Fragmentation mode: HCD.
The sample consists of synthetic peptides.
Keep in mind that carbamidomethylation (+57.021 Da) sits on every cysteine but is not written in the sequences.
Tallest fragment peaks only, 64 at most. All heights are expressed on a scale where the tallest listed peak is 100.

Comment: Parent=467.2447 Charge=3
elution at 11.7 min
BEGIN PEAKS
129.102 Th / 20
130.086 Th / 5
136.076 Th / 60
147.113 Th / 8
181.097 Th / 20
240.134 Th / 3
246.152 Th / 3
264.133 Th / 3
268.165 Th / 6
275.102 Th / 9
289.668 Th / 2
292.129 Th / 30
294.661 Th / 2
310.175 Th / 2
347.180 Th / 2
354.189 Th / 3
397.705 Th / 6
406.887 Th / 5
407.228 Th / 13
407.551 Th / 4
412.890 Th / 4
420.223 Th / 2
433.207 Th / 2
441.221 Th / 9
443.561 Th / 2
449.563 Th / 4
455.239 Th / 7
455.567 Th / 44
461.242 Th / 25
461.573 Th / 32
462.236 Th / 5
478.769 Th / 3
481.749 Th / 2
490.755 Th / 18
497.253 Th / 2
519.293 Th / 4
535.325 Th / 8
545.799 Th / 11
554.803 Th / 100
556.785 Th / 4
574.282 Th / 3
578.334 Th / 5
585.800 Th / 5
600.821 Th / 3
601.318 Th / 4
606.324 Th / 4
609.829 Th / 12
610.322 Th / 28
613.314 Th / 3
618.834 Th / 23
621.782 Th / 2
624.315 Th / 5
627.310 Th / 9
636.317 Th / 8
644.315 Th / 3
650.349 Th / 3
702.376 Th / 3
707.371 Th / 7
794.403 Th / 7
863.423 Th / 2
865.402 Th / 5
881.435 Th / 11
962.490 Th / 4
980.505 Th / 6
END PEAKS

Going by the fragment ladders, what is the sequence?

The precursor's neutral mass is 1398.712 Da, given m/z 467.2447 and charge 3+.

y ions in order from the C-terminus, measured from water plus a proton (19.018):
y1 147.113: +128.095 = K
y2 310.175: +163.062 = Y
y3 407.228: +97.053 = P
y4 535.325: +128.097 = K
y5 650.349: +115.024 = D
y6 707.371: +57.022 = G
y7 794.403: +87.032 = S
y8 881.435: +87.032 = S
y9 980.505: +99.070 = V
Beyond the last y ion, up to the whole peptide (MH+): 419.21 = a gap that this step does not resolve

b series from the N-terminal end, starting value H+ (1.007):
b2 292.129: +291.122 = a gap that may be Q + Y (this step gives no order)
b3 420.223: +128.094 = K
b4 519.293: +99.070 = V
b5 606.324: +87.031 = S
b? 865.402: +259.078 = a gap that this step does not resolve

Partial sequence: [291.122]KVSSGDKPYK.

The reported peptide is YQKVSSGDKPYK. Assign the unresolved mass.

YQ weighs 291.122, for the gap of 291.122.
The whole peptide comes to 1398.714 Da, against 1398.712 measured.

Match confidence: high
Fragment matches: {"554.80": "y10++", "136.08": "imm(Y)", "461.57": "precursor-NH3+++", "292.13": "b2+", "610.32": "y11-NH3++", "461.24": "precursor-H2O+++", "618.83": "y11++", "129.10": "y1-H2O+", "490.76": "y9++", "407.23": "y3+", "609.83": "y11-H2O++", "881.44": "y8+", "545.80": "y10-H2O++", "275.10": "b2-NH3+", "627.31": "b11++", "441.22": "y8++", "147.11": "y1+", "535.33": "y4+", "794.40": "y7+", "707.37": "y6+", "980.51": "y9+", "268.17": "y4++", "397.71": "y7++", "130.09": "y1-NH3+", "865.40": "b8+", "606.32": "b5+", "519.29": "b4+", "962.49": "y9-H2O+", "412.89": "y11+++", "354.19": "y6++", "650.35": "y5+", "264.13": "a2+", "497.25": "b9++", "310.18": "y2+", "420.22": "b3+", "433.21": "b8++", "481.75": "y9-H2O++", "863.42": "y8-H2O+", "347.18": "b6++", "294.66": "b5-H2O++"}